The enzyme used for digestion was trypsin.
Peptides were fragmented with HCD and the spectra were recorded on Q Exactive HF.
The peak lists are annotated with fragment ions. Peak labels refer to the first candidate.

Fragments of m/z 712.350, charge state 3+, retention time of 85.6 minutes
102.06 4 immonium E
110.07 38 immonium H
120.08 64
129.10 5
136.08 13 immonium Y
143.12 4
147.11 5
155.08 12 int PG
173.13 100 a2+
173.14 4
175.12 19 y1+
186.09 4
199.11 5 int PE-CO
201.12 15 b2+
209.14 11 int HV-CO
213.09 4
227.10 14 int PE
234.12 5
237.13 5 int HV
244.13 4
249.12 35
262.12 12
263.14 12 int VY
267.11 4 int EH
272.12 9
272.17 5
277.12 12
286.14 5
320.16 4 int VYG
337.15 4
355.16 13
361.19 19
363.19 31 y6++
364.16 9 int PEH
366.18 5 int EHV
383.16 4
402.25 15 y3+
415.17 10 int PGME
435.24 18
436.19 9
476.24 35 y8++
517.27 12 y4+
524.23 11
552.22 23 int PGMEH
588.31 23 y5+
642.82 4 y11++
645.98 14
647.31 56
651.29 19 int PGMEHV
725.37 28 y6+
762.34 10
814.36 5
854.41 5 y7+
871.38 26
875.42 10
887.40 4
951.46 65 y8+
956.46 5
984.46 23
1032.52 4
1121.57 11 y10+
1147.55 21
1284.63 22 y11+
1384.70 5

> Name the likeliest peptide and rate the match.
SLPGMEHVYGIPEHADNLR
Confidence in the match: confident
Competing matches: none

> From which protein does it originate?
Neutral alpha-glucosidase AB (GANAB, Q14697), residues 249 to 267.